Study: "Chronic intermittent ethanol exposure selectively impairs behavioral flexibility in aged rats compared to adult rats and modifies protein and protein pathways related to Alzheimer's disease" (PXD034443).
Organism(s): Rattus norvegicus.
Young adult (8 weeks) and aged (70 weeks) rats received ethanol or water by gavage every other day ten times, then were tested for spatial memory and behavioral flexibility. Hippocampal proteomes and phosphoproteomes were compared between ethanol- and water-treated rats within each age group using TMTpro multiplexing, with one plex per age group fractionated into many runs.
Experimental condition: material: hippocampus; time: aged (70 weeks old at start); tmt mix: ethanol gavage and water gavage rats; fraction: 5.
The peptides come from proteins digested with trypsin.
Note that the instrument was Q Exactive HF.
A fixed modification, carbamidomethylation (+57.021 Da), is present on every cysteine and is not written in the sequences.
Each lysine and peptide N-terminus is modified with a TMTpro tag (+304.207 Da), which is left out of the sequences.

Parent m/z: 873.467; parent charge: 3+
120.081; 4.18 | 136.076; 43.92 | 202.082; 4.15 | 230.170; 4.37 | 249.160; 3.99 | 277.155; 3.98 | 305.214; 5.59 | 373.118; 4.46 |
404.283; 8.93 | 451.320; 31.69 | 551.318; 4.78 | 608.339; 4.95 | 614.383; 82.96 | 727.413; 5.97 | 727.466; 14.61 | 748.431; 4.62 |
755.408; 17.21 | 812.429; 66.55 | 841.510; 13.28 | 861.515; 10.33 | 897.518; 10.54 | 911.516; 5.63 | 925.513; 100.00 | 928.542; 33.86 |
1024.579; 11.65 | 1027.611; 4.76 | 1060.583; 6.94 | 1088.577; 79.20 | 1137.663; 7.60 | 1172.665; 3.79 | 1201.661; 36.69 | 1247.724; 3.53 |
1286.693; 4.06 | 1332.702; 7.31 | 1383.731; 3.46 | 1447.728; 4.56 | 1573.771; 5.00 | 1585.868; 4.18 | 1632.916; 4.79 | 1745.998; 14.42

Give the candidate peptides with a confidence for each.
VM[Oxidation]GFGLYLMDGSVSNIYK (0.99)

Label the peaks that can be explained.
imm(F) (120.081), imm(Y) (136.076), internal-SN (202.082), internal-LY-CO (249.160), internal-LY (277.155), cleaved tag (305.214), b1+ (404.283), y1+ (451.320), b2+ (551.318), b3+ (608.339), y2+ (614.383), a4+ (727.413), y3+ (727.466), b5-CH4SO+ (748.431), b4+ (755.408), b5+ (812.429), y4+ (841.510), b6-CH4SO+ (861.515), a6+ (897.518), y5-NH3+ (911.516), b6+ (925.513), y5+ (928.542), b7-CH4SO+ (1024.579), y6+ (1027.611), a7+ (1060.583), b7+ (1088.577), b8-CH4SO+ (1137.663), b8+ (1201.661), y9+ (1286.693), b9+ (1332.702), b10-CH4SO+ (1383.731), b10+ (1447.728), b12-H2O+ (1573.771)